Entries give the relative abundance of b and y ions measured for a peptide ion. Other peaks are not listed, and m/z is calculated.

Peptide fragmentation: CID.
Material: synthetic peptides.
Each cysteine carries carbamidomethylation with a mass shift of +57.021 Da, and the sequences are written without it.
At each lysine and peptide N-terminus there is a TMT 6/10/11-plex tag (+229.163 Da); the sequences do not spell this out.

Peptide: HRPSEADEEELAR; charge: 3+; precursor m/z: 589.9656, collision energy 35
175.119 50 y1
246.156 20 y2
262.169 50 b2++
354.211 20 b4++
359.240 200 y3
367.229 50 b1
418.732 180 b5++
454.251 70 b6++
466.720 20 y8++
488.283 210 y4
511.764 999 b7++
523.330 40 b2
574.757 30 y10++
576.286 230 b8++
617.325 170 y5
623.283 60 y11++
640.807 380 b9++
701.334 60 y12++
705.328 599 b10++
746.368 460 y6
761.870 430 b11++
797.389 220 b12++
861.395 110 y7
932.432 130 y8
1022.522 10 b7
1061.475 20 y9
1148.507 10 y10
1245.559 60 y11

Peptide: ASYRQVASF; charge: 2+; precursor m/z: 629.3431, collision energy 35
253.118 200 y2
301.207 150 b1
324.155 40 y3
354.195 360 y6++
388.239 210 b2
418.235 280 b5++
435.727 20 y7++
467.769 320 b6++
503.288 799 b7++
546.804 999 b8++
551.303 250 b3
707.404 260 b4
835.462 40 b5
870.447 140 y7
934.531 70 b6
957.479 450 y8
1005.568 180 b7
1092.600 50 b8

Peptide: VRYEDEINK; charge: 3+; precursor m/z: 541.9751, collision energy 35
243.174 30 b2++
324.705 10 b3++
376.276 90 y1
389.226 100 b4++
446.740 999 b5++
490.319 290 y2
511.261 310 b6++
567.803 80 b7++
603.403 160 y3
624.825 110 b8++
648.403 10 b3
732.445 360 y4
847.472 40 y5
892.473 40 b5
1021.515 30 b6
1134.599 10 b7

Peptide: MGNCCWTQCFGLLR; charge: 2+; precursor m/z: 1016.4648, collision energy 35
288.203 10 y2
361.211 180 b1
401.287 30 y3
418.232 120 b2
458.309 150 y4
497.761 10 y8++
532.275 260 b3
605.377 160 y5
692.306 250 b4
765.408 340 y6
807.852 70 y12++
836.363 10 y13++
852.336 460 b5
893.466 350 y7
994.514 999 y8
1038.416 420 b6
1139.463 430 b7
1180.593 400 y9
1267.522 470 b8
1340.624 340 y10
1427.553 210 b9
1500.654 280 y11
1574.621 180 b10
1614.697 130 y12
1631.642 140 b11
1671.719 609 y13
1744.727 190 b12
1857.811 300 b13

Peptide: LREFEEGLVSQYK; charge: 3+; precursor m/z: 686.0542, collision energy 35
250.181 10 b2++
314.703 20 b3++
334.202 20 y3++
343.254 20 b1
376.276 330 y1
377.718 60 y4++
427.253 10 y5++
452.758 90 b5++
499.355 10 b2
517.279 320 b6++
539.339 749 y2
545.790 220 b7++
576.827 10 y8++
602.332 999 b8++
628.398 20 b3
651.866 949 b9++
667.398 280 y3
695.382 170 b10++
754.430 899 y4
759.412 549 b11++
840.943 260 b12++
853.498 200 y5
857.454 30 y12++
904.509 30 b5
966.582 10 y6
1023.604 90 y7
1033.552 40 b6
1090.573 50 b7
1152.646 20 y8
1203.657 160 b8
1302.725 100 b9
1389.758 30 b10

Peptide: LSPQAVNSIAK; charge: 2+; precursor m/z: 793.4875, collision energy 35
343.254 390 b1
376.276 310 y1
430.286 639 b2
447.313 450 y2
560.397 140 y3
578.848 40 y9++
622.364 40 y10++
647.429 240 y4
655.398 190 b4
726.435 290 b5
761.472 569 y5
825.503 300 b6
860.540 270 y6
931.577 220 y7
939.546 150 b7
1026.578 140 b8
1059.636 50 y8
1139.662 240 b9
1156.689 999 y9
1210.699 230 b10
1243.721 539 y10

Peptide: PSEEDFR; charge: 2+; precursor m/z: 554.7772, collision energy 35
175.119 30 y1
322.187 859 y2
437.214 20 y3
543.298 30 b3
566.257 10 y4
672.340 30 b4
787.367 999 b5
934.436 40 b6

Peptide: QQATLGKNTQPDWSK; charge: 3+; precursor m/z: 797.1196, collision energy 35
358.229 131 b1
376.276 121 y1
431.237 10 y5++
463.308 131 y2
486.287 131 b2
557.324 101 b3
593.371 111 b7++
602.812 20 y8++
649.387 999 y3
650.393 565 b8++
658.372 111 b4
700.917 343 b9++
764.946 898 b10++
771.456 101 b5
781.441 10 y9++
809.951 111 y10++
813.472 20 b11++
828.478 50 b6
861.467 939 y5
866.493 71 y11++
870.986 898 b12++
917.017 111 y12++
952.536 111 y13++
964.026 40 b13++
989.525 50 y6
1007.542 182 b14++
1016.565 182 y14++
1090.573 91 y7
1185.736 30 b7
1204.616 71 y8
1299.779 30 b8
1400.826 10 b9
1528.885 40 b10
1740.964 10 b12